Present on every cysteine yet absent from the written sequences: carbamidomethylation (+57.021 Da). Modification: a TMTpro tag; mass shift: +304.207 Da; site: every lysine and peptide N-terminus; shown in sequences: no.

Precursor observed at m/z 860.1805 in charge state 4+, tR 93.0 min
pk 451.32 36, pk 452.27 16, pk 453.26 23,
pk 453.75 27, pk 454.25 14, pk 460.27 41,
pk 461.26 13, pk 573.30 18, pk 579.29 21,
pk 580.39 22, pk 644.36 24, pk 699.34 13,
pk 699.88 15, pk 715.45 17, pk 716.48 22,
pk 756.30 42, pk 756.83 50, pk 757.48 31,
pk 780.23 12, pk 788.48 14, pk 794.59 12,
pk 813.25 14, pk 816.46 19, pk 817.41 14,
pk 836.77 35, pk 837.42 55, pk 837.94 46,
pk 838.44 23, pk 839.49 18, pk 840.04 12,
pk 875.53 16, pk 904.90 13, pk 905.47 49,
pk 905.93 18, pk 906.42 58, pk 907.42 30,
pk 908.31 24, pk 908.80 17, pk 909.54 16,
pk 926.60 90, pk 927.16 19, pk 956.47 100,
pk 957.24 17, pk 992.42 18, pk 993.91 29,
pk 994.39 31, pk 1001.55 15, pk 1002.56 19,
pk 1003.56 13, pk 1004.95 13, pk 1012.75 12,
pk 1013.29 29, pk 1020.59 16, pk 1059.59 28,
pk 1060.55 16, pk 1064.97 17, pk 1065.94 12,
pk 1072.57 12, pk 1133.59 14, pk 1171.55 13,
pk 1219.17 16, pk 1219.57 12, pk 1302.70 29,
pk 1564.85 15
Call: REGDVAACYANPSLAQEELGWTAALGLDR
Confidence in the match: 0.99
PTMs: only the fixed ones
Calculated monoisotopic mass: 3436.7006 Da
Mass error: -2.2 ppm
Bond coverage: 13 of 28
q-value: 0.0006
Species: Homo sapiens
Order not fixed by the main ion series: R1-A10, P12-L14, G26-R29
Explained peaks: 460.27 y4, 573.30 y5, 644.36 y6, 715.45 y7, 816.46 y8, 1002.56 y9, 1059.59 y10, 780.23 y14++, 699.34 b10++, 756.83 b11++, 904.90 b14++, 1004.95 b16++, 1133.59 b18++, 1302.70 b21-H2O++, 1060.55 y10 isotope

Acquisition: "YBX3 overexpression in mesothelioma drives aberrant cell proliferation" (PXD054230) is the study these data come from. The biological material was derived from Homo sapiens. Experimental condition: material: cultured cells; mixed conditions: mesothelioma patient-derived cell lines 7T, 8T, 13T and healthy primary control cells. The proteins were cleaved with trypsin. The fragmentation method was CID, and the measurements were made on Orbitrap Fusion Lumos. Fragment m/z values are accurate only to about 0.5.